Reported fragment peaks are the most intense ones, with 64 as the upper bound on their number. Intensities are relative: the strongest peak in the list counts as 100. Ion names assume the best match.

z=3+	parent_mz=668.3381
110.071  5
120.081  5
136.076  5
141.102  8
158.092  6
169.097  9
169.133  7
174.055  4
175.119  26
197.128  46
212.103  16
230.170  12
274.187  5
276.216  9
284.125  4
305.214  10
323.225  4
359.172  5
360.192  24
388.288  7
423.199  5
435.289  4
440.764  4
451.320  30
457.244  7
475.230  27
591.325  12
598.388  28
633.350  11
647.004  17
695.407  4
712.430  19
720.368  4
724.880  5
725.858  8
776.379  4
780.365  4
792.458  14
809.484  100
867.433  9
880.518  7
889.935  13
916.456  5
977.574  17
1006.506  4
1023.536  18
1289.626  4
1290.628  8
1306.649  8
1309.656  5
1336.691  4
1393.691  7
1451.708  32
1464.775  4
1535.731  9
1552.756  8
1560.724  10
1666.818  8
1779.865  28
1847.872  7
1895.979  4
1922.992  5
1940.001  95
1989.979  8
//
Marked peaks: y1 175.119, y2 274.187, y4 591.325, y5 720.368, y6 867.433, y7 1023.536, y10 1306.649, y11 1393.691, y12++ 725.858, y13++ 776.379, y1-NH3 158.092, y3-NH3 475.230, y7-NH3 1006.506, y10-NH3 1289.626, b4-CH4SO 633.350, p-CH4SO+++ 647.004, imm(F) 120.081, whole tag 305.214
Peptide matches:
1. (+304.21)-M(+15.99)TGSPADRFEVW(+31.99)VR (prob. 90%)
Modified residues: a TMTpro tag on the N-terminus, oxidation on M1 and dioxidation on W12
Elemental formula: C81[13C]7H136N22[15N]2O27S
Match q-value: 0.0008
Protein match: Meprin A subunit alpha (Mep1a, P28825)
Precursor neutral mass: 2001.992 Da
Residues whose order the peaks leave open: P5-D7, V11-W12

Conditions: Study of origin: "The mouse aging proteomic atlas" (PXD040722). Organism of origin: Mus musculus. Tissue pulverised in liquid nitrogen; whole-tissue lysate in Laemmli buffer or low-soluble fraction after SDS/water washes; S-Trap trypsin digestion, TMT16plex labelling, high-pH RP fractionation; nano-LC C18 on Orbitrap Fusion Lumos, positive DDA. Sample details: strain: C57BL/6J; genotype: wild type; mixed in run: ages 6, 15, 24 and 30 months. The proteins underwent trypsin digestion. Spectra were acquired on Orbitrap Fusion Lumos.